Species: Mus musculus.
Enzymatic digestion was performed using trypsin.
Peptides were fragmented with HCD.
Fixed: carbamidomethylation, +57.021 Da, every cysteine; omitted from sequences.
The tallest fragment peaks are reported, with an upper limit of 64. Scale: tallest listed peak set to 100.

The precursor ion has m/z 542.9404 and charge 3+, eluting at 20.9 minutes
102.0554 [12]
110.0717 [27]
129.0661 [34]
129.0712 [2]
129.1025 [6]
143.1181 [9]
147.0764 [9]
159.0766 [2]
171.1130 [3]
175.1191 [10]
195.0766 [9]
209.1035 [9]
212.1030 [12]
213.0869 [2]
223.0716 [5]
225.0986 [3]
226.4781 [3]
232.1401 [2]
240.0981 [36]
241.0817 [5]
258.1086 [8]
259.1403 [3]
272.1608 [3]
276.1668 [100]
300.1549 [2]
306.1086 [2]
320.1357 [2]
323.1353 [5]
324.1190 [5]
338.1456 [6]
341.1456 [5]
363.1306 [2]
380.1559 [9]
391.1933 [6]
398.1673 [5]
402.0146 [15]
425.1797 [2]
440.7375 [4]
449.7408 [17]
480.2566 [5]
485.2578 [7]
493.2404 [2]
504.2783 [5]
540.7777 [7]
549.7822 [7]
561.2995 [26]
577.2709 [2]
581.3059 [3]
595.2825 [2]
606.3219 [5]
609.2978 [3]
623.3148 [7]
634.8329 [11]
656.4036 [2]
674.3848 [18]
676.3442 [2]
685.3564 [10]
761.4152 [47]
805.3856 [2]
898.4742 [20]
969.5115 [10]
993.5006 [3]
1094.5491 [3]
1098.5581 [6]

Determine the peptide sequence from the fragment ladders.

The uncharged mass of the precursor at m/z 542.9404 (3+) is 1625.799 Da.

For the y series, read from the C-terminus and start from water plus a proton (19.018):
y1 175.1191: +156.1013 = R
y2 276.1668: +101.0477 = T
y3 391.1933: +115.0265 = D
y4 504.2783: +113.0850 = L/I
y5 561.2995: +57.0212 = G
y6 674.3848: +113.0853 = L/I
y7 761.4152: +87.0304 = S
y8 898.4742: +137.0590 = H
y9 969.5115: +71.0373 = A
y10 1098.5581: +129.0466 = E
Step from the last y ion to MH+: 528.25 = an unassigned stretch

Sequence with mass gaps: {528.25}EAHSLGLDTR. Read L as L or I.

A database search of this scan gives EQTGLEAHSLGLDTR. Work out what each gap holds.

The gap of 528.25 is EQTGL, calculated 528.254.
Total: 1625.801 Da calculated, 1625.799 Da from the precursor.

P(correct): 99%
Assigned peaks: 102.06 a1 | 110.07 immonium H | 143.12 int GL-CO | 159.08 int TG | 171.11 int GL | 175.12 y1 | 209.10 int AH | 225.10 int HS | 240.10 b2-H2O | 241.08 b2-NH3 | 258.11 b2 | 259.14 y2-NH3 | 272.16 int TGL | 276.17 y2 | 300.15 int GLE | 320.14 int EAH-H2O | 338.15 int EAH | 341.15 b3-H2O | 391.19 y3 | 398.17 b4-H2O | 425.18 int EAHS | 440.74 y8-H2O 2+ | 449.74 y8 2+ | 485.26 y9 2+ | 504.28 y4 | 540.78 y10-H2O 2+ | 549.78 y10 2+ | 561.30 y5 | 606.32 y11 2+ | 634.83 y12 2+ | 674.38 y6 | 685.36 y13 2+ | 761.42 y7 | 898.47 y8 | 969.51 y9 | 1098.56 y10